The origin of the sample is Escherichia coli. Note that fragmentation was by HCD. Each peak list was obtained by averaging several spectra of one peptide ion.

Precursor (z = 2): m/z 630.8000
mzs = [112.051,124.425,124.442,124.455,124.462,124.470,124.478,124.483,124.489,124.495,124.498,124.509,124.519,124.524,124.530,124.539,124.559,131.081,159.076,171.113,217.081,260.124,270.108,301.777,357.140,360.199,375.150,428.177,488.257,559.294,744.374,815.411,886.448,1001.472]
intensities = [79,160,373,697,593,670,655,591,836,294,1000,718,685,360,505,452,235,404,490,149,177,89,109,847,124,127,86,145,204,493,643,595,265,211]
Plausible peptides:
#1 SATDAANAAQNRA [99%]
Theoretical neutral mass: 1259.5854 Da | Backbone bonds with an ion: 8 of 12 | Protein: Outer membrane protein assembly factor BamC (bamC, P0A903) | Organism: Escherichia coli | Stretches of unproven order: S1-A2, N7-A8, N11-A13
Peak labels:
744.37 → y7
815.41 → y8
559.29 → y5
159.08 → b2
131.08 → a2
886.45 → y9
1001.47 → y10
488.26 → y4
428.18 → b5-H2O
360.20 → y3
357.14 → b4-H2O
260.12 → b3
375.15 → b4